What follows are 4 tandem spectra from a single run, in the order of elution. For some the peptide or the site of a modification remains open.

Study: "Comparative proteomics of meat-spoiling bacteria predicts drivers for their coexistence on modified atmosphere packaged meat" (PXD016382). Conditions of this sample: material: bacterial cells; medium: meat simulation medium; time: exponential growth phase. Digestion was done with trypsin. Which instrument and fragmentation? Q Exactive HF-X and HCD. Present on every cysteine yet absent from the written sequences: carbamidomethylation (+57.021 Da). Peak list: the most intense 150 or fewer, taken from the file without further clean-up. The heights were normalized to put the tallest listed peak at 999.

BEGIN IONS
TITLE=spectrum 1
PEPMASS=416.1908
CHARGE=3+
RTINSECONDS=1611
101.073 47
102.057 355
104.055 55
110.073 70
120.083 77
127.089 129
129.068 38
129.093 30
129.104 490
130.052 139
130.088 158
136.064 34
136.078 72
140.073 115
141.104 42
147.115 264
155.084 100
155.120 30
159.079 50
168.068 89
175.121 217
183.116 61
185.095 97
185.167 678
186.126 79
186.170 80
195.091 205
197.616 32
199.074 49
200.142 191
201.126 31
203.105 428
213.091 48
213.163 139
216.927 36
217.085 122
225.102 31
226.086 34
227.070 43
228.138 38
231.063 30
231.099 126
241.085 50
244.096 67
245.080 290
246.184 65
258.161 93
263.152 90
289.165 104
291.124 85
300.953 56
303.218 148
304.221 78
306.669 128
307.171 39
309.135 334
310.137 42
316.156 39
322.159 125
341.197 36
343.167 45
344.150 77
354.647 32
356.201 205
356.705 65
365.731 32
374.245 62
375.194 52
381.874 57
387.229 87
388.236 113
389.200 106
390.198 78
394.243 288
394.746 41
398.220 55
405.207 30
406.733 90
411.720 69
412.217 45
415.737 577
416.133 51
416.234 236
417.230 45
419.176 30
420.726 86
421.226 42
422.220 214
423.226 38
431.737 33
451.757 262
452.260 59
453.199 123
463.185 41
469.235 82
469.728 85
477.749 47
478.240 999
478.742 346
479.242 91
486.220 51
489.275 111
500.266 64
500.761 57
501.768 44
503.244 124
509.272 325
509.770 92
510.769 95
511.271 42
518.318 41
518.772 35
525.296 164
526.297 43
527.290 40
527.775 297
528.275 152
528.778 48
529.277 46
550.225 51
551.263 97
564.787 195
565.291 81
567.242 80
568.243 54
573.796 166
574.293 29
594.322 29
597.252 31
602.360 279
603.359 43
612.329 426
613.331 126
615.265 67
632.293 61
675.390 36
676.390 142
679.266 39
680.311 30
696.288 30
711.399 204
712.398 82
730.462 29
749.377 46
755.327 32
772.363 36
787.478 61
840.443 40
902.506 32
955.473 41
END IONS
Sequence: GHNLEENMM[Oxidation]R, probability 85% or something else, probability 15%
PTMs: oxidation on M9; Neutral mass: 1245.551 Da
Ion assignments:
Imm-E	102.057
b3	309.135
y1	175.121
b4	422.220
b2	195.091
y2	322.159
y4-CH4SO	503.244
y3	453.199
y3-CH4SO	389.200
b5	551.263
y2-CH4SO	258.161
b3-H2O	291.124
y4	567.242
Imm-H	110.073
y5-CH4SO	632.293
Imm-M	104.055
y4 13C	568.243
y4-NH3	550.225
b3 13C	310.137
y5-NH3	679.266
b4 13C	423.226
b6	680.311
y5	696.288

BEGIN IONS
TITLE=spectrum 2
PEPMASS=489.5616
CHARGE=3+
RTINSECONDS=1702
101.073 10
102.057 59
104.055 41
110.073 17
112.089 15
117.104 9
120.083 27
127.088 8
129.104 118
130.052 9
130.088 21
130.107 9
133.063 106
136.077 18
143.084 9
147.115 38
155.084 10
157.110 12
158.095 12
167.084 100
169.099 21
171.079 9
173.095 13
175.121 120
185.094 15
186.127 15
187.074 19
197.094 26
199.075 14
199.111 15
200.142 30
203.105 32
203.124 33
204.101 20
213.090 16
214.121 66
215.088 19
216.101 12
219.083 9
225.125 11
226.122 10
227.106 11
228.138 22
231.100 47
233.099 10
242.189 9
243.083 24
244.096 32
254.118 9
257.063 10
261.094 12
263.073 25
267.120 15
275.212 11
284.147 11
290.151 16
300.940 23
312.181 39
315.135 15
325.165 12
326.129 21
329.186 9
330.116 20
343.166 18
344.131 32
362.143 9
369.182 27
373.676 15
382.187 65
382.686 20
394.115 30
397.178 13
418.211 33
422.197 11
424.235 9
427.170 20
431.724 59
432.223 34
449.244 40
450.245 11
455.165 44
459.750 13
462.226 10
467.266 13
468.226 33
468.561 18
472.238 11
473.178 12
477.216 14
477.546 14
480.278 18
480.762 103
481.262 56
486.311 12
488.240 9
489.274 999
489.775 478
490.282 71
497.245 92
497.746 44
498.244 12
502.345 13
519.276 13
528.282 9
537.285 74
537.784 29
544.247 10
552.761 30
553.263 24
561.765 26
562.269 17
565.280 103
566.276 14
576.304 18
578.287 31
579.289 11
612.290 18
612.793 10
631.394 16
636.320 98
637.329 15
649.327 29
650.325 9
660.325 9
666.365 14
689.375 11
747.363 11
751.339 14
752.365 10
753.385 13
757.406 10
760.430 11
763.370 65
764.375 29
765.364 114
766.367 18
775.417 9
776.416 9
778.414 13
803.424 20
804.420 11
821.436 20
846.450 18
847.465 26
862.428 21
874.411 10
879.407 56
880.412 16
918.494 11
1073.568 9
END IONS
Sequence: M[Oxidation]DMPESEENLKK, probability 80% or MDM[Oxidation]PESEENLKK, probability 10%
Localization is not certain.
Neutral mass: 1465.663 Da
Ion assignments (best match):
y1-H2O	129.104
y9 2+	537.285
Imm-E	102.057
Imm-M	104.055
y1	147.115
p-CH4SO 3+	468.226
b3	394.115
y9 2+ 13C	537.784
y7	847.465
b2	263.073
y1-NH3	130.088
b3-CH4SO	330.116
b4-CH4SO	427.170
p-CH4SO 3+ 13C	468.561
b2-CH4SO	199.075
y4	502.345
y2	275.212
y6	760.430
y9-H2O 2+	528.282
y1-H2O 13C	130.107
y11 2+	660.325
y7 2+	424.235
y9	1073.568

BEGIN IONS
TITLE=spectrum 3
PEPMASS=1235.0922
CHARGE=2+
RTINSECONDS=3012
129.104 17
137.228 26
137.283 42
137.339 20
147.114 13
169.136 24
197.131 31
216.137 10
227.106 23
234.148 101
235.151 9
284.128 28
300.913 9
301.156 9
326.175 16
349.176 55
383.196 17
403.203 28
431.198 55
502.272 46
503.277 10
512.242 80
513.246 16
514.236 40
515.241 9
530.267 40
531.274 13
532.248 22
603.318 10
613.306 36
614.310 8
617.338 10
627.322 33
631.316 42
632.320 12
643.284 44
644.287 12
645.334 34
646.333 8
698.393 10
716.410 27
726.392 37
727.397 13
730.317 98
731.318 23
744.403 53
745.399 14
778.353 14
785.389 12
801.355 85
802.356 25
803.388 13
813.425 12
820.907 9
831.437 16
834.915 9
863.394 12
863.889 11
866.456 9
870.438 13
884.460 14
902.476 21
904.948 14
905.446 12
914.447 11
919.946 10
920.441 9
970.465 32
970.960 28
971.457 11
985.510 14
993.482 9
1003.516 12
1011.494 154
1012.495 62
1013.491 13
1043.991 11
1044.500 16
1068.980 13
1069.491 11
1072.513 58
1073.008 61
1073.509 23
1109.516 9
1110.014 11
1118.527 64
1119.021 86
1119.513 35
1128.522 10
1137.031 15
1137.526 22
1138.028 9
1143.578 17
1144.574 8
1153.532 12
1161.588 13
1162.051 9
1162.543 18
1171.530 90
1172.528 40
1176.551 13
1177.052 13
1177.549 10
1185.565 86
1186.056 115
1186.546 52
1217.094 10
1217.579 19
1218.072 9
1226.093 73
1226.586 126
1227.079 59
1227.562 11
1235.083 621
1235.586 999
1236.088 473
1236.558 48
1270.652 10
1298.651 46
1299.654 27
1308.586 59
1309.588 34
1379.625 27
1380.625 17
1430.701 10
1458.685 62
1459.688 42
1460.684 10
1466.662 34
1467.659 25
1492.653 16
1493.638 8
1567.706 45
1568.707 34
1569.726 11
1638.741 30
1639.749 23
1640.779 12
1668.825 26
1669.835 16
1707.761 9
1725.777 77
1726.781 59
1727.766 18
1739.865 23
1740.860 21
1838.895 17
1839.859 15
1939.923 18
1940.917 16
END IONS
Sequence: VPEGFTISATSAHCPIASMYDSK, probability 99%
PTMs: only the fixed ones; Neutral mass: 2468.170 Da
Ion assignments:
p 2+ 13C	1235.586
p 2+	1235.083
p 2+ 13C2	1236.088
y9	1011.494
p-NH3 2+	1226.586
y2	234.148
y6	730.317
y10	1171.530
y22 2+	1185.565
b21 2+ 13C	1119.021
y7	801.355
y4	512.242
y16	1725.777
p-H2O 2+	1226.093
b21 2+	1118.527
y9 13C	1012.495
b14	1458.685
y20 2+ 13C	1073.008
y11	1308.586
p-NH3 2+ 13C	1227.079
y16 13C	1726.781
y20 2+	1072.513
y3	349.176
internal-PEGF	431.198
b7	744.403
b13	1298.651
a5	502.272
y14	1567.706
y5	643.284
b6	631.316
b14 13C	1459.688
b5	530.267
y10 13C	1172.528
b7-H2O	726.392
b6-H2O	613.306
b21 2+ 13C2	1119.513
y13	1466.662
y11 13C	1309.588
y14 13C	1568.707
internal-PEGFTI	645.334
y18 2+	970.465
b2	197.131
y15	1638.741
internal-PEG	284.128
y18 2+ 13C	970.960
y12	1379.625
b13 13C	1299.654
a7	716.410
b16	1668.825
y7 13C	802.356
y13 13C	1467.659
a2	169.136
y20 2+ 13C2	1073.509
y6 13C	731.318
y15 13C	1639.749
b17	1739.865
internal-PE	227.106
y21 2+ 13C	1137.526
internal-PEGFT	532.248
b17 13C	1740.860
b9	902.476
y18	1939.923
b12-H2O	1143.578
y12 13C	1380.625
b4	383.196
y1-H2O	129.104
b16 13C	1669.835
y4 13C	513.246
b3	326.175
b8	831.437
y18 13C	1940.917
y19 2+ 13C	1044.500
y21 2+	1137.031
b10-H2O	985.510
b9-H2O	884.460
b18-H2O 2+	904.948
y22-H2O 2+ 13C	1177.052
b5 13C	531.274
b7-H2O 13C	727.397
y22-H2O 2+	1176.551
b12	1161.588
b17 2+	870.438
y1	147.114
y9 13C2	1013.491
y16 2+	863.394
b8-H2O	813.425
b10	1003.516
y5 13C	644.287
b6 13C	632.320
b18-H2O 2+ 13C	905.446
b21-H2O 2+ 13C	1110.014
y19 2+	1043.991
y16 2+ 13C	863.889
y18 2+ 13C2	971.457
y8	914.447
b14 13C2	1460.684
y17 2+	919.946
y2-H2O	216.137
a6	603.318
a13	1270.652
y22-H2O 2+ 13C2	1177.549
a14	1430.701
a5 13C	503.277
y2 13C	235.151
y17 2+ 13C	920.441
b21-H2O 2+	1109.516
y16-H2O	1707.761
y21 2+ 13C2	1138.028
y9-H2O	993.482
b16 2+	834.915
b6-H2O 13C	614.310
b12-H2O 13C	1144.574
internal-PEGFTI 13C	646.333

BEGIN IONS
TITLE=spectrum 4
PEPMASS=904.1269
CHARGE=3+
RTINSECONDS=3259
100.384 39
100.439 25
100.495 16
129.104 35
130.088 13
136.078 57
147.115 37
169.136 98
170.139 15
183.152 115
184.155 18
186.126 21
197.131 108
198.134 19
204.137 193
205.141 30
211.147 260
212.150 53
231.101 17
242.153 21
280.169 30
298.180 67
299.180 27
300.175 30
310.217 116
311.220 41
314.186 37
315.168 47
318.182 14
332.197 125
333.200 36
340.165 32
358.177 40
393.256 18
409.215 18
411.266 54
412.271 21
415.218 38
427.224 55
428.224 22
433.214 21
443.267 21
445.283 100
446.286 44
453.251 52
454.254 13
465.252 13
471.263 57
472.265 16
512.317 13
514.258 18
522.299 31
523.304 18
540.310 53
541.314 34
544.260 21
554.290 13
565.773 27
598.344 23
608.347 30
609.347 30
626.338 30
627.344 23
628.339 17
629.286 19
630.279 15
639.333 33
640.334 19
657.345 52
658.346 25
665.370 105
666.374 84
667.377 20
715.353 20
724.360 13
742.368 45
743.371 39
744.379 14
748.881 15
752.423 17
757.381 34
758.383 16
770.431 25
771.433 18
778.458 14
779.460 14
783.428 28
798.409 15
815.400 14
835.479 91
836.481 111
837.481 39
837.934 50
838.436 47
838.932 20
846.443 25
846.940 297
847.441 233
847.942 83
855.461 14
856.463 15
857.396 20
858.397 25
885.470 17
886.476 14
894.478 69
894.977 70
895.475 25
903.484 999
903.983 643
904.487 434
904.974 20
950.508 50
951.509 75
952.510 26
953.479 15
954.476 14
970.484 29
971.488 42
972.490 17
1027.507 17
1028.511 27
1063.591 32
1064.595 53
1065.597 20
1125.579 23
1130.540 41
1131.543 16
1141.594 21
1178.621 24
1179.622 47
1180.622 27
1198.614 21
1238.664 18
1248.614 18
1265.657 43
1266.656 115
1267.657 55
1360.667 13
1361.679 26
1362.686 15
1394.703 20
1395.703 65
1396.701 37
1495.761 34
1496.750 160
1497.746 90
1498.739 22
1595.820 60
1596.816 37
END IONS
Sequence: LQYHIQPTSGLLNDPNGFSYFNGK, probability 90%
PTMs: none; Neutral mass: 2709.359 Da
Ion assignments:
y2	204.137
Imm-Y	136.078
y10	1130.540
y6 2+	358.177
y1	147.115
y1-H2O	129.104
y2 13C	205.141
b6	783.428
y10 2+	565.773
y19 2+	1028.511
b10	1125.579
y2-H2O	186.126
b2	242.153
y6	715.353
b11	1238.664
y10 13C	1131.543
y3	318.182
y1-NH3	130.088
y4	465.252
b10-H2O 2+	554.290
Likely co-fragmented peptide: IPVTESDLDGLGYLQGK (2+), giving b2 211.147, b3 310.217, y3 332.197, b4 411.266, y4 445.283, b5 540.310, y5 608.347, b6 627.344, y6 665.370, b7 742.368, y7 778.458, y8 835.479, b8 855.461, y9 950.508, b9 970.484, b10 1027.507, y10 1063.591, y11 1178.621, y12 1265.657, y13 1394.703